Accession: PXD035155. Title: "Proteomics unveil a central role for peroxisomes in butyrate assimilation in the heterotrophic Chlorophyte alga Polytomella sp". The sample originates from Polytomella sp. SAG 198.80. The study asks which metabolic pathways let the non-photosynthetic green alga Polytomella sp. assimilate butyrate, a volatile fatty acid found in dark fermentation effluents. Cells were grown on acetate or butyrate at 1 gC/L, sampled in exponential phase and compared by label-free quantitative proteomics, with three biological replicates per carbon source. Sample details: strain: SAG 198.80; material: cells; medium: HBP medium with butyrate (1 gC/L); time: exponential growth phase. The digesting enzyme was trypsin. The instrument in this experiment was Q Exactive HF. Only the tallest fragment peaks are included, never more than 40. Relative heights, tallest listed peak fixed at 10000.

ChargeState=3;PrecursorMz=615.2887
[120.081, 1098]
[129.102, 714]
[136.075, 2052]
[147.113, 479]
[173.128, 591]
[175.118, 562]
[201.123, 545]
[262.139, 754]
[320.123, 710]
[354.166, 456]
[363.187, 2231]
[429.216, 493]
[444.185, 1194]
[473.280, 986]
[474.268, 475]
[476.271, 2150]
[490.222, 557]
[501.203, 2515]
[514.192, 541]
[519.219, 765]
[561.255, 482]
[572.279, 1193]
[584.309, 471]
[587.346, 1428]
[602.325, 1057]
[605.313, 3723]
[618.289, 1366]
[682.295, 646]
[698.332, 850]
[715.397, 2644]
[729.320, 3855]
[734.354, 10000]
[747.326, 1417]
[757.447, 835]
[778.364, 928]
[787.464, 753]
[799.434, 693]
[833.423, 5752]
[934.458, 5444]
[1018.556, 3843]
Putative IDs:
* QAFDGVEYTVEELTDK (prob. 0.99)
PTMs: none; Intensity explained: 62%; Bonds covered: 10 of 15; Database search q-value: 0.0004; Observed mass: 1842.844 Da
Peak identities:
734.35  y6
833.42  y7
729.32  b7-H2O
605.31  y5
501.20  b5-H2O
363.19  y3
476.27  y4
136.08  immonium Y
747.33  b7
618.29  b6
444.19  b4-H2O
120.08  immonium F
519.22  b5
262.14  y2
129.10  y1-H2O
320.12  FDG internal
173.13  TV-CO internal
201.12  TV internal
147.11  y1